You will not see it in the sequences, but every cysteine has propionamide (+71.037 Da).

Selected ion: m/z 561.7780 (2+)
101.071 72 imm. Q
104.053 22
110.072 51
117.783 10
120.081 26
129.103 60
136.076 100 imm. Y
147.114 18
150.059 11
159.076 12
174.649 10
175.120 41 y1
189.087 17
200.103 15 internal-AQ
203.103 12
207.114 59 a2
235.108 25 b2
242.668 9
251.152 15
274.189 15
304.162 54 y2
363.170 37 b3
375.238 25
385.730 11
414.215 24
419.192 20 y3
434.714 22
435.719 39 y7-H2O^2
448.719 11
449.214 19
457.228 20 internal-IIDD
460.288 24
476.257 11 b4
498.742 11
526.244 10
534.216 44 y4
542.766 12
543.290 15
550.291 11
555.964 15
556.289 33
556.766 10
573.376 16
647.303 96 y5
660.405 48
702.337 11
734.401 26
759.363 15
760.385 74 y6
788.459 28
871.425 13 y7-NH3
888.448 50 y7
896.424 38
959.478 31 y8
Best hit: YAQIIDDER, probability 99%
Elemental formula: C48H75N13O18
Monoisotopic mass: 1121.5353 Da
Error: +5.5 ppm
Share of listed intensity explained: 52%
Bonds covered: 8 of 8
Precursor neutral mass: 1121.541 Da
Cleavage: one end was not made by the enzyme
Order not fixed by the main ion series: none

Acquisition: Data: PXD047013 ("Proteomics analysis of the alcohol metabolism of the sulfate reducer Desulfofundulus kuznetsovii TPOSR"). Sample source (organism): Desulfofundulus sp. TPOSR. Sample details: strain: TPOSR (DSM 110707); genome: GCF_011393055.1; material: cells; treatment: lactate (20 mM) as electron donor; time: mid-exponential phase. Proteolysis: trypsin. Instrument: Orbitrap Exploris 480; fragmentation: HCD.